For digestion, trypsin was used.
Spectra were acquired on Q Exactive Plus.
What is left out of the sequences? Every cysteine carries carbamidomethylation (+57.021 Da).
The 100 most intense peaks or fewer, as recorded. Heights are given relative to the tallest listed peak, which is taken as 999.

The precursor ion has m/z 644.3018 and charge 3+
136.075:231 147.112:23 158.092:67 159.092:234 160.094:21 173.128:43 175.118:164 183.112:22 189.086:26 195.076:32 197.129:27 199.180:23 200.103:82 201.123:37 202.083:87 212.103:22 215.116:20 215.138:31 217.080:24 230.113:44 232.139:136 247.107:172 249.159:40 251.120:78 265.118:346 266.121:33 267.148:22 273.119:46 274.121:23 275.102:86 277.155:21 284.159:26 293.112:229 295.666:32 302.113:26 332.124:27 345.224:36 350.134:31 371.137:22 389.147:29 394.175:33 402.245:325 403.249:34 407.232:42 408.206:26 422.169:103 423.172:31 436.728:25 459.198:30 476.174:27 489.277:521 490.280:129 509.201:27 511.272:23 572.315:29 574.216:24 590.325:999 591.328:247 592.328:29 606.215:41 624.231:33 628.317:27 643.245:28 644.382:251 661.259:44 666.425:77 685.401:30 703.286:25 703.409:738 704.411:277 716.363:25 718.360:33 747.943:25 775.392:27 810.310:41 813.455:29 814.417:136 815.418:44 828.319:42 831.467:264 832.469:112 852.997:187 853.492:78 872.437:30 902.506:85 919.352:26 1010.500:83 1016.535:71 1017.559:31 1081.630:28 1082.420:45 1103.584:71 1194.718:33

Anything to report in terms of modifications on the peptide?
None.

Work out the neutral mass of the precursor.
The calculation (m/z − 1.00728) × 3 returns 1929.884 Da.

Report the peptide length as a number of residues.
Number of residues: 17.

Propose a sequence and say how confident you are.
1. EYFSDWSNAQLTSGIGR	very strong, 99%

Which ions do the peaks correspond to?
immonium Y 136.075, y1-NH3 158.092, immonium W 159.092, immonium W+i 160.094, y1 175.118, internal TS 189.086, internal LT-H2O 197.129, internal AQ 200.103, internal SN 202.083, y2-NH3 215.116, internal LT 215.138, y2 232.139, a2 265.118, a2+i 266.121, internal SNA 273.119, b2-H2O 275.102, b2 293.112, y6²⁺ 295.666, internal DW 302.113, internal FSD-H2O 332.124, y3 345.224, internal FSD 350.134, internal SDW-H2O 371.137, internal SDW 389.147, y4 402.245, y4+i 403.249, y8-H2O²⁺ 407.232, b3-H2O 422.169, b3-H2O+i 423.172, internal WSNA 459.198, internal SDWS 476.174, y5 489.277, y5+i 490.280, b4-H2O 509.201, y6-H2O 572.315, y6 590.325, y6+i 591.328, y6+2i 592.328, b5-H2O 624.231, y7-H2O 685.401, y7 703.409, y7+i 704.411, b6-H2O 810.310, y8-H2O 813.455, b6 828.319, y8 831.467, y8+i 832.469, y9 902.506, b9-H2O 1082.420, y11 1103.584

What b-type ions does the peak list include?
b2 and b6.

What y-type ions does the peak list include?
y1, y2, y3, y4, y5, y6, y7, y8, y9 and y11.

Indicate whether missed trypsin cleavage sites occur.
No.

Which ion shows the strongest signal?
m/z 590.325 is identified as y6, representing the last 6 residues (TSGIGR), charge 1+.